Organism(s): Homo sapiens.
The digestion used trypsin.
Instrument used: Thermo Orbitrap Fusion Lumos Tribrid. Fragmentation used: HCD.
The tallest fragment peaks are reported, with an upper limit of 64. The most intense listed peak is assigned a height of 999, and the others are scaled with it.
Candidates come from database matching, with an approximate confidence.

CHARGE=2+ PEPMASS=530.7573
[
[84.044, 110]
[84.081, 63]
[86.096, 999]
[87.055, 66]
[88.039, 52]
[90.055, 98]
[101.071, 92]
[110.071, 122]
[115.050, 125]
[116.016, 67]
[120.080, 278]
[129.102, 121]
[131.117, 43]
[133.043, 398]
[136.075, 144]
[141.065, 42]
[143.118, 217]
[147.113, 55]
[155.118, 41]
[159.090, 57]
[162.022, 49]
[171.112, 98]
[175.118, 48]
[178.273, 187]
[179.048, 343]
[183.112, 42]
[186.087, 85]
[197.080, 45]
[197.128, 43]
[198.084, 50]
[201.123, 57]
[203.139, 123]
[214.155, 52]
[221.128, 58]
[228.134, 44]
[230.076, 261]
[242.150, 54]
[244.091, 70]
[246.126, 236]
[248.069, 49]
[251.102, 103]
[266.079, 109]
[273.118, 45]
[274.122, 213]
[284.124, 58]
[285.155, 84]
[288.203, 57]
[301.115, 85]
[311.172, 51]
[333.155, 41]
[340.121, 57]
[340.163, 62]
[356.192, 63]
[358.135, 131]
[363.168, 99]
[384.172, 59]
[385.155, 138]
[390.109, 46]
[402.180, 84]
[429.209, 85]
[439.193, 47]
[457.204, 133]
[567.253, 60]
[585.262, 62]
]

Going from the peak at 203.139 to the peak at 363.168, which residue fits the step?
The step is 160.029; cysteine (C) with carbamidomethylation has residue mass 160.031 and matches it.

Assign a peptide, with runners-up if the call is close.
#1 GGDAGVQIC(+57.02)LA (almost certain)

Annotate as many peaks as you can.
imm. L/I at 86.096; imm. C(cam) at 133.043; b3 at 230.076; b6 at 457.204; b5 at 358.135; b2 at 115.050; y2 at 203.139; imm. Q-NH3 at 84.044; y3 at 363.168; y1 at 90.055; imm. Q at 101.071; b4 at 301.115; a6 at 429.209; int(GVQ) at 285.155; int(QIC(+57.02)) at 402.180; int(GDA) at 244.091; a2 at 87.055; int(AGVQ) at 356.192; b7 at 585.262; b7-H2O at 567.253; b5-H2O at 340.121; imm. D at 88.039; b6-H2O at 439.193; a4 at 273.118; int(AGV) at 228.134